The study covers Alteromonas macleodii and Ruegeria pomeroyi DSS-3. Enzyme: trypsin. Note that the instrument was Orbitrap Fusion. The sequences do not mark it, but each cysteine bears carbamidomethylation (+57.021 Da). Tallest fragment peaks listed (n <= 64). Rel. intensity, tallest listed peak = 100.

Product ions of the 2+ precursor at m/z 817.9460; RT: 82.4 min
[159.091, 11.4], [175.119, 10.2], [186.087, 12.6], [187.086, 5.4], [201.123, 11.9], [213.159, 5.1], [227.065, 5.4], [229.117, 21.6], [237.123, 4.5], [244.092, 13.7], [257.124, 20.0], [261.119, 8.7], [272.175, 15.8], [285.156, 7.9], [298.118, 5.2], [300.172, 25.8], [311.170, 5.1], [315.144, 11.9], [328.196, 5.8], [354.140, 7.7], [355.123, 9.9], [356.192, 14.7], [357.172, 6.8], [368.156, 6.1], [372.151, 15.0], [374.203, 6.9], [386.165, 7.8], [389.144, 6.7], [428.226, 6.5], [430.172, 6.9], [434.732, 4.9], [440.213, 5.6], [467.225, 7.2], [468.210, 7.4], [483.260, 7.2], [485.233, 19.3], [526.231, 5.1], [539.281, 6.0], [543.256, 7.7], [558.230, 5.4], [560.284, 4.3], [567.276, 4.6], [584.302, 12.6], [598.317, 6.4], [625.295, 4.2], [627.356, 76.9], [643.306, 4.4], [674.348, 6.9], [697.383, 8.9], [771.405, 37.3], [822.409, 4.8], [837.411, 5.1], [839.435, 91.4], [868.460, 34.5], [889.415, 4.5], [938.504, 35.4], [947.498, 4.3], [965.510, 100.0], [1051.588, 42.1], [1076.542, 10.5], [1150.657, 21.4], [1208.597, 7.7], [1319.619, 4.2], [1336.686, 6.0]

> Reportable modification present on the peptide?
No modification to report.

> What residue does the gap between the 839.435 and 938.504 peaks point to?
A difference of 99.069 is observed; it matches valine (V), residue mass 99.068.

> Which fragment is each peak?
175.119 [y1 +R] | 627.356 [y7] | 839.435 [y9 +PD] | 938.504 [y10 +V] | 1051.588 [y11 +I] | 1150.657 [y12 +V] | 229.117 [b2 +VE] | 357.172 [b4 +AG] | 485.233 [b5 +Q] | 584.302 [b6 +V] | 697.383 [b7 +I] | 822.409 [y9-17] | 467.225 [b5-18] | 468.210 [b5-17] | 567.276 [b6-17] | 201.123 [a2] | 186.087 [internal-GQ] | 213.159 [internal-VI] | 257.124 [internal-AGQ] | 285.156 [internal-GQV] | 356.192 [internal-AGQV] | 386.165 [internal-EAGQ]

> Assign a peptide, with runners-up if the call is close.
VEAGQVIVPDGPGLGAR
Est. probability: 99%
Not ruled out: none
Probable second peptide in the scan: IWQDQPPPPMEAVK (2+), giving 300.172 [b2] | 428.226 [b3] | 543.256 [b4] | 674.348 [y6] | 771.405 [y7] | 868.460 [y8] | 965.510 [y9] | 1208.597 [y11]